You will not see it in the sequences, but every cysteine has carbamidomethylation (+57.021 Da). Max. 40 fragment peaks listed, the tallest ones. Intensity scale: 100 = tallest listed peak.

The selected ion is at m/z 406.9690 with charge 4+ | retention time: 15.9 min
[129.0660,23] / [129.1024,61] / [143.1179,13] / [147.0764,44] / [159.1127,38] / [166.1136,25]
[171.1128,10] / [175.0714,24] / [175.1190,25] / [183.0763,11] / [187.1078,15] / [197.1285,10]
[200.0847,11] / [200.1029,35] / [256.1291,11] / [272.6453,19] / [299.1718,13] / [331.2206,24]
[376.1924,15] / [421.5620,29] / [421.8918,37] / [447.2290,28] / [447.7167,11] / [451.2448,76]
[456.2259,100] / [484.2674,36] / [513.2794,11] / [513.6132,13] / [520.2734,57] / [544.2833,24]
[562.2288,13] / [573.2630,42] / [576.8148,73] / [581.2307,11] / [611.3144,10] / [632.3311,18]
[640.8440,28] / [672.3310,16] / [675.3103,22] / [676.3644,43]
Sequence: SSVAQIKPSSGHDRR (confidence 99%)
Modified residues: none; Calculated monoisotopic mass: 1623.8441 Da; Precursor error: +1.7 ppm; Bonds covered: 9 of 14; Source protein: Pre-mRNA-splicing factor CWC22 homolog (CWC22, Q9HCG8)
Fragment matches: 175.1190 y1 | 331.2206 y2 | 166.1136 y2 2+ | 456.2259 y8 2+ | 520.2734 y9 2+ | 576.8148 y10 2+ | 640.8440 y11 2+ | 676.3644 y12 2+ | 451.2448 y12 3+ | 484.2674 y13 3+ | 513.2794 y14 3+ | 175.0714 b2 | 447.7167 y8-NH3 2+ | 632.3311 y11-NH3 2+ | 256.1291 b3-H2O | 147.0764 a2 | 143.1179 internal-VA-CO | 159.1127 internal-SV-CO | 171.1128 internal-VA | 187.1078 internal-SV | 200.1029 internal-AQ | 299.1718 internal-VAQ | 581.2307 internal-PSSGHD | 513.6132 y14 3+ M+1

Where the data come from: The specimen is from Homo sapiens. The sample: strain: HEK293T; material: cells. Digestion was done with trypsin. Spectra were acquired by HCD fragmentation.